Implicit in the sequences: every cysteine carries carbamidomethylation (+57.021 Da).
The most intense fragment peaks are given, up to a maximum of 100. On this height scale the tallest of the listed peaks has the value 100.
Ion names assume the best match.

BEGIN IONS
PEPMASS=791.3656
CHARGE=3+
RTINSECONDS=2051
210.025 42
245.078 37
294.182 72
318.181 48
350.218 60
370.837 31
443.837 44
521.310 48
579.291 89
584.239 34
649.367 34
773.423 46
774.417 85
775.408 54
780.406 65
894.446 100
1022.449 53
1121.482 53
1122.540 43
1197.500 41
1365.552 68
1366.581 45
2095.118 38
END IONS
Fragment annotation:
int(DE): 245.08
y2+: 294.18
b3+: 350.22
y4+: 521.31
b5+: 579.29
y5+: 649.37
y6+: 780.41
y7+: 894.45
b10+: 1121.48
b12+: 1365.55
Plausible peptides:
  IVHDNPDTNDEDINMQNLFK, 99%
Calculated mass: 2371.0750 Da
Mass error: -0.0 ppm
Cleavages seen: 9 of 19
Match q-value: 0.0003
Measured neutral mass: 2371.075 Da
Residues the ladder does not order: I1-H3, D4-N5, P6-D10, E11-D12, N17-L18, F19-K20

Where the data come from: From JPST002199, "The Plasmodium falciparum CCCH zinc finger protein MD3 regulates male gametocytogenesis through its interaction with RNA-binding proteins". The digestion used trypsin. Ions fragmented via HCD.